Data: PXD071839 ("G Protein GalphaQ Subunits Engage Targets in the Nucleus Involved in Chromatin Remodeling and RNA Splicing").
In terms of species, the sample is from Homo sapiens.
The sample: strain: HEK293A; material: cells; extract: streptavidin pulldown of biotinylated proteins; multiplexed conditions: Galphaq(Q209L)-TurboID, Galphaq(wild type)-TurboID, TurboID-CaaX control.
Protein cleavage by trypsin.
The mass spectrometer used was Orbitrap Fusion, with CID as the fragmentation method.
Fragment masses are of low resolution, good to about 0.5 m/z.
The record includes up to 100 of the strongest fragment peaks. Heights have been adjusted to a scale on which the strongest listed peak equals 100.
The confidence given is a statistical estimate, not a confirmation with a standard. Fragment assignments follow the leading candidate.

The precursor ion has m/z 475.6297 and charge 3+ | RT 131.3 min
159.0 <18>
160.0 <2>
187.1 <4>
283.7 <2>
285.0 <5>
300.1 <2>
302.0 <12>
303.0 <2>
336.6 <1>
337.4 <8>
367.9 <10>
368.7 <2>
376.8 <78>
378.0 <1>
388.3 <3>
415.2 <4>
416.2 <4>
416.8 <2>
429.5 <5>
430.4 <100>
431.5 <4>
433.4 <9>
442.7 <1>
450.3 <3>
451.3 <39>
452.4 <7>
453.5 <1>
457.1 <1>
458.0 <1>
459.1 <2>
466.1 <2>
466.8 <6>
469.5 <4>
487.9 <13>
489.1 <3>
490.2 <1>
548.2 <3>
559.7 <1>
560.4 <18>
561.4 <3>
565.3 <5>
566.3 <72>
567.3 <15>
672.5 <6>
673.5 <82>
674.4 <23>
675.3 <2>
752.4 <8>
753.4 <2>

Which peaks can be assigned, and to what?
451.3 is y1 +K(tmtpro) | 566.3 is y2 +D | 752.4 is y3 +W | 376.8 is y3++ | 433.4 is y4++ +L | 560.4 is b3 +(tmtpro)-ALA | 673.5 is b4 +L | 337.4 is b4++ | 430.4 is b5++ +W | 487.9 is b6++ +D | 159.0 is W immonium | 452.4 is y1 M+1 | 561.4 is b3 M+1 | 567.3 is y2 M+1 | 674.4 is b4 M+1 | 753.4 is y3 M+1

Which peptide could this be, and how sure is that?
(tmtpro)-ALALWDK(tmtpro)
Conf.: almost certain

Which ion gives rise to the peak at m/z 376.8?
m/z 376.8 represents y3++, namely the last 3 residues (WDK), charge 2+.

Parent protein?
Nesprin-2 (SYNE2, Q8WXH0), residues 1644 to 1650.

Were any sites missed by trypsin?
No missed cleavages.